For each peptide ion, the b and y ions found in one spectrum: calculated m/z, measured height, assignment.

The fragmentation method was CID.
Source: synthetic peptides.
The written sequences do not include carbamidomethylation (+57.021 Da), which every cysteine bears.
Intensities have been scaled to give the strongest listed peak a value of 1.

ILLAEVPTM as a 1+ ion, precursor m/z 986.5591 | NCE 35
348.159  0.04 y3
411.297  0.02 b4
447.227  0.04 y4
540.339  0.10 b5
639.408  1.00 b6
647.307  0.01 y6
736.460  0.02 b7
760.391  0.02 y7
837.508  0.04 b8

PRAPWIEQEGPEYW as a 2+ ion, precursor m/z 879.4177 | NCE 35
254.161  0.02 b2
325.198  0.04 b3
368.160  0.12 y2
554.283  0.02 b9^2+
594.256  0.10 y4
608.330  0.10 b5
631.320  0.05 b11^2+
651.277  0.18 y5
695.841  0.22 b12^2+
721.414  0.38 b6
777.373  1.00 b13^2+
780.320  0.08 y6
830.891  0.09 y13^2+
850.457  0.41 b7
908.378  0.07 y7
978.516  0.15 b8
1037.421  0.07 y8
1107.558  0.49 b9
1150.505  0.01 y9
1164.580  0.22 b10
1390.675  0.21 b12
1433.637  0.06 y11
1504.674  0.05 y12
1553.738  0.04 b13

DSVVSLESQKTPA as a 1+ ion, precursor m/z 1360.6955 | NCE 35
601.319  0.01 b6
631.341  0.02 y6
730.362  0.05 b7
817.394  0.03 b8
873.468  0.02 y8
945.452  0.05 b9
960.500  0.02 y9
1059.568  0.05 y10
1073.547  0.05 b10
1174.595  1.00 b11
1245.668  0.05 y12
1271.648  0.02 b12

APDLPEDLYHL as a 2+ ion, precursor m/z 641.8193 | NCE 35
269.161  0.01 y2
284.124  0.04 b3
397.208  0.07 b4
443.719  0.04 y7^2+
494.261  0.04 b5
545.308  0.07 y4
557.774  0.01 y9^2+
576.272  0.09 b10^2+
606.301  0.10 y10^2+
623.304  1.00 b6
660.335  0.02 y5
738.330  0.02 b7
789.378  0.02 y6
886.430  0.31 y7
999.515  0.02 y8
1014.478  0.01 b9
1114.542  0.03 y9

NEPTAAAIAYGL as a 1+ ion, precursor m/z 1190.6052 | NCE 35
513.230  0.02 b5
536.308  0.01 y5
584.267  0.02 b6
607.345  0.02 y6
655.305  0.11 b7
678.382  0.01 y7
749.419  0.03 y8
768.389  0.33 b8
839.426  0.43 b9
850.467  0.01 y9
947.520  0.23 y10
1002.489  1.00 b10
1059.510  0.36 b11
1076.562  0.04 y11